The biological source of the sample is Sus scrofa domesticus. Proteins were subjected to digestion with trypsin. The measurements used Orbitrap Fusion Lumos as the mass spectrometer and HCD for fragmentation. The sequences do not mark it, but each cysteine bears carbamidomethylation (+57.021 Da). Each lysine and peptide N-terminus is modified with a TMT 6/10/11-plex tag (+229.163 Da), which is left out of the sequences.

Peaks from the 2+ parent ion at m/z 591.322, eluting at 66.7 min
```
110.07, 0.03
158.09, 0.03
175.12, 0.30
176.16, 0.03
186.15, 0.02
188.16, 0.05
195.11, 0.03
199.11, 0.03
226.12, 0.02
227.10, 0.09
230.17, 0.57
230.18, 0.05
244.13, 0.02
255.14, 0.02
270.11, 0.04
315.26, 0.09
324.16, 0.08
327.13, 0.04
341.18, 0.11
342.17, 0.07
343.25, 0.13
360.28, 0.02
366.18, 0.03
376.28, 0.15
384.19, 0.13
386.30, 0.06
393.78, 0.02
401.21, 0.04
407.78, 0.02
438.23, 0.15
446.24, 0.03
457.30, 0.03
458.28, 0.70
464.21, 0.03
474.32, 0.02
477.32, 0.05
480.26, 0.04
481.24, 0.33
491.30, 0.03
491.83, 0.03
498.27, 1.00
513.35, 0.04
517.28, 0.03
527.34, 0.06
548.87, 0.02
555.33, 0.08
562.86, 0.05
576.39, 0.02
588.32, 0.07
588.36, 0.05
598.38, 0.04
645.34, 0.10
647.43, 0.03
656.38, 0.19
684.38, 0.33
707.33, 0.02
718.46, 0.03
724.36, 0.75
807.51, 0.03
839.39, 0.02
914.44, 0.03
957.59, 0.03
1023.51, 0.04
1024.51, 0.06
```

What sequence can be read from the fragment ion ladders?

Charge 2+ and m/z 591.322 put the neutral mass of the precursor at 1180.629 Da.

From a start of water plus a proton (19.018), the y ions read from the C-terminal end:
y1 175.12: +156.10 = R
y3 401.21: +226.09 = possibly E + P
y4 498.27: +97.06 = P
y6 724.36: +226.09 = possibly E + P
y7 839.39: +115.03 = D
MH+ exceeds the last y ion by 342.25, corresponding to L/I with the terminal +229.16

b fragments, read from the N-terminus, starting with one proton (1.007):
b1 343.25: +342.24 = L/I with the terminal +229.16
b2 458.28: +115.03 = D
b3 555.33: +97.05 = P
b4 684.38: +129.05 = E

So far the sequence reads LDPEP[gap 226.09]R, with masses in place of the unread parts. L = Leu or Ile.

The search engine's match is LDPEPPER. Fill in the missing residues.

Gap 226.09 -> PE (226.095)
Calculated mass 1180.629 Da; observed 1180.629 Da.

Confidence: 99%
Peak labels: {"158.09": "y1-NH3", "175.12": "y1", "195.11": "internal-PP", "199.11": "internal-PE-CO", "227.10": "internal-PE", "230.17": "tag ion", "315.26": "a1", "324.16": "internal-PEP", "343.25": "b1", "384.19": "y3-NH3", "401.21": "y3", "458.28": "b2", "480.26": "y4-H2O", "481.24": "y4-NH3", "498.27": "y4", "555.33": "b3", "656.38": "a4", "684.38": "b4", "707.33": "y6-NH3", "724.36": "y6", "839.39": "y7"}
Likely also present: TDAAGPGDAAGAPDK, charge 3, m/z 591.31; its peaks: y1 376.28, b2 446.24, y2 491.30, b3 517.28, b4 588.32, y3 588.36, b5 645.34, b8 914.44